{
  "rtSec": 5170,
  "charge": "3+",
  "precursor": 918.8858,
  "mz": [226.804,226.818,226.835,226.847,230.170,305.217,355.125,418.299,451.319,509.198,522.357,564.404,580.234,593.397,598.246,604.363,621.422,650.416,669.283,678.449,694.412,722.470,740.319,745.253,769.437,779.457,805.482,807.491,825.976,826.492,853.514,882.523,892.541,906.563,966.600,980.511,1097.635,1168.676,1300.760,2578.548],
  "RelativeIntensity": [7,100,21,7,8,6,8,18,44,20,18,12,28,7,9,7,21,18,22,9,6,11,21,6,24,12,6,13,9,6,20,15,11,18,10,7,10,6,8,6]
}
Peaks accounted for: 451.319 is y1, 769.437 is b9 2+, 882.523 is b11 2+, 564.404 is y2, 892.541 is y5, 678.449 is y3, 825.976 is b10 2+, 604.363 is b3, 305.217 is tag ion
Peptide call: [TMTpro]-ALN[Deamidated]DK[TMTpro]GITDILVVDNLK[TMTpro] [strong]
Modified residues: a TMTpro tag on the N-terminus, deamidation on N3, a TMTpro tag on K5 and a TMTpro tag on K17; Error: -0.2 ppm; Matched intensity: 22%; Backbone bonds with an ion: 8 of 16; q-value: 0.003; Precursor neutral mass: 2753.636 Da

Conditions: Protein digestion was performed with trypsin. Instrument for these spectra: Orbitrap Fusion Lumos.